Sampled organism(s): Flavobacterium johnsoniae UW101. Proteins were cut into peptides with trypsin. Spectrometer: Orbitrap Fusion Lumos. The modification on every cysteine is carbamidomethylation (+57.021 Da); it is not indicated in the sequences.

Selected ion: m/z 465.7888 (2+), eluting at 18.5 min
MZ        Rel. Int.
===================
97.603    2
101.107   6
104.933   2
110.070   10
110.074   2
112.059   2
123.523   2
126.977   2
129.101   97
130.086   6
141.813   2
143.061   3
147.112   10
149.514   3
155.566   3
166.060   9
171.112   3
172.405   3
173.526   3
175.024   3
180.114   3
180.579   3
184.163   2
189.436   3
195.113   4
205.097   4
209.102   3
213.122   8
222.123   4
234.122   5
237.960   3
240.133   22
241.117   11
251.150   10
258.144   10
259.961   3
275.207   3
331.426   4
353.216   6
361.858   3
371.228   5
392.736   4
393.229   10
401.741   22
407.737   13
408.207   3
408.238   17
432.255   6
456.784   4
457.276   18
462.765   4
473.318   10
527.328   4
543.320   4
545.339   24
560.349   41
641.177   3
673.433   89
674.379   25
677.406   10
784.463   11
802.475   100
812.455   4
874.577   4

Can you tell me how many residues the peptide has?
8 residues long.

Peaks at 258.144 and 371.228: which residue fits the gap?
Spacing 113.084 -> leucine or isoleucine (L/I), residue mass 113.084.

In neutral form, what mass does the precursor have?
929.563 Da, the result of (m/z minus 1.00728) times 2.

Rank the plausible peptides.
KELSGIRK (prob. 99%)

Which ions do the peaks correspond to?
101.11 a1
129.10 y1-H2O
130.09 y1-NH3
147.11 y1
171.11 internal GI
240.13 b2-H2O
241.12 b2-NH3
258.14 b2
353.22 b3-H2O
371.23 b3
392.74 b7++
393.23 y7-NH3++
401.74 y7++
456.78 p-H2O++
457.28 p-NH3++
473.32 y4
543.32 y5-NH3
560.35 y5
673.43 y6
784.46 b7
802.48 y7

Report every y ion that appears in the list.
y1, y4, y5, y6 and y7.

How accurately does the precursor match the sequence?
We calculate m/z 465.7902, so the error is -3.0 ppm.